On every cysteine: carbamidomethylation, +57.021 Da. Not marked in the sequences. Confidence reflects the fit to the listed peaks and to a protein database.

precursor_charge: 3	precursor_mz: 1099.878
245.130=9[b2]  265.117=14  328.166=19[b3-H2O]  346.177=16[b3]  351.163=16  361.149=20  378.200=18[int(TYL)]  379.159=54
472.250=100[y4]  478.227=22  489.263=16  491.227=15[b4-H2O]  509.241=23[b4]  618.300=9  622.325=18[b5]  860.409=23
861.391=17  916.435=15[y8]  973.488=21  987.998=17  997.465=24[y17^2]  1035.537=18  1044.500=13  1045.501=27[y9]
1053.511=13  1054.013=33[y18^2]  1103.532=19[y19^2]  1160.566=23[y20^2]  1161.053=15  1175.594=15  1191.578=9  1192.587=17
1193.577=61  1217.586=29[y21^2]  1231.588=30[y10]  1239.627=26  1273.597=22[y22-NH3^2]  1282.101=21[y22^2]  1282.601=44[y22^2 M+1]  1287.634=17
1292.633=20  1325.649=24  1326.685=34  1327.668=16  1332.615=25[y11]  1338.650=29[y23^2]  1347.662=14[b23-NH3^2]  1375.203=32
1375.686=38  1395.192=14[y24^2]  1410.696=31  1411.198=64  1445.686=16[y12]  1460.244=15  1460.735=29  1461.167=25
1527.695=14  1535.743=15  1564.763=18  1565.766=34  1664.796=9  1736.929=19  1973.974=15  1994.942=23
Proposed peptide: IMTYLLENNVLSNEAFLTWESNKDPAER [confident, 99%]
Modified residues: none; Elemental formula: C146H225N37O48S; Calculated monoisotopic mass: 3296.6023 Da; Residues the ladder does not order: I1-M2, S12-F16, S21-D24, P25-R28

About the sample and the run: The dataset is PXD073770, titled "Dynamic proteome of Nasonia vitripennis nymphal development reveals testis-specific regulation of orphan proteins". Sample organism: Nasonia vitripennis. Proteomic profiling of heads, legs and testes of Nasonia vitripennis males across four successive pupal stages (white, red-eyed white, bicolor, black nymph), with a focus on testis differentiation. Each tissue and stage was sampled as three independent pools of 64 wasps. Proteins were cut into peptides with trypsin. The instrument in this experiment was Q Exactive HF.